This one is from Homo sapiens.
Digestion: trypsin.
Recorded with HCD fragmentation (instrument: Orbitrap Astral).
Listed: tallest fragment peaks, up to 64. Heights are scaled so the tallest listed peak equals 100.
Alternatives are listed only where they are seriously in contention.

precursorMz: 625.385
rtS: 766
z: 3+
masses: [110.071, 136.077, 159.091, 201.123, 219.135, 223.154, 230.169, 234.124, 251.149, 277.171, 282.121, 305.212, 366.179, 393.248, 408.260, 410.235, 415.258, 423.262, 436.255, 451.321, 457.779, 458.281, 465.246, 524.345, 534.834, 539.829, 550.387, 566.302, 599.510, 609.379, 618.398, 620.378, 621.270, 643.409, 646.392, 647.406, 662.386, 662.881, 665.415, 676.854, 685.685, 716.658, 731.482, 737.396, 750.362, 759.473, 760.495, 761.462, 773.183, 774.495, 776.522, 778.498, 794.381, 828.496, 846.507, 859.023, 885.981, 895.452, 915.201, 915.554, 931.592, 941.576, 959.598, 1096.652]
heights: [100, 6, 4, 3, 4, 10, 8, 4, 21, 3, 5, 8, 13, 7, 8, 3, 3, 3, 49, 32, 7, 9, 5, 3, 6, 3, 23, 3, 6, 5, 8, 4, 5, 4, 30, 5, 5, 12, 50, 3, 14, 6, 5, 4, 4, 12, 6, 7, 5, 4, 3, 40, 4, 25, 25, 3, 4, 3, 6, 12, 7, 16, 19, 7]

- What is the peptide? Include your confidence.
  (tmtpro)-MPLLSLHLDVK(tmtpro), almost certain

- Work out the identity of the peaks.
  110.071 imm. H, 665.415 y3, 436.255 b1, 778.498 y4, 451.321 y1, 646.392 b3, 846.507 b5, 828.496 b5-H2O, 550.387 y2, 251.149 internal LH, 959.598 b6, 941.576 b6-H2O, 366.179 internal HLD, 915.554 y5, 662.881 b9 2+, 759.473 b4, 223.154 internal LH-CO, 458.281 y5 2+, 618.398 a3, 305.212 whole tag, 408.260 a1, 931.592 a6, 1096.652 b7, 760.495 y4-H2O, 647.406 y3-H2O, 731.482 a4, 465.246 internal HLDV, 201.123 internal LS, 539.829 b7-H2O 2+, 524.345 internal PLLSL

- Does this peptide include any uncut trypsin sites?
  It has none.

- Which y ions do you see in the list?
  y1, y2, y3, y4 and y5.

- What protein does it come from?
  COMM domain-containing protein 8 (COMMD8, Q9NX08), residues 138 to 148.